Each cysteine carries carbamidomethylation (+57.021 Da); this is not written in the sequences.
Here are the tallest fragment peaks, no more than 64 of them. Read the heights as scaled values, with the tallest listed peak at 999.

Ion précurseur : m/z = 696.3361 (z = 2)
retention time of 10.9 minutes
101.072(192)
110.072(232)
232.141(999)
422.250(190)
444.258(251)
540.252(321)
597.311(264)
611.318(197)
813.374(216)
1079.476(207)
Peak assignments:
ion	m/z
y2 +GR	232.14
y5 +HLD	597.31
y7 +TD	813.37
y9 +HE	1079.48
y9(2+)	540.25
Imm-Q	101.07
Imm-H	110.07
ID: IAQHETDHLDGR 90%
Modified residues: none
Formula: C57H90N20O21
Calculated monoisotopic mass: 1390.6589 Da
Share of listed intensity explained: 79%

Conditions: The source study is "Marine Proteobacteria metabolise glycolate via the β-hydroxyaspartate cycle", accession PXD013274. The biological material was derived from Paracoccus denitrificans PD1222. Sample details: strain: PD1222; material: cells; time: mid-exponential phase; extract: SDS lysate, tryptic peptides (SP3). Digestion: trypsin. Spectra were acquired on Q Exactive.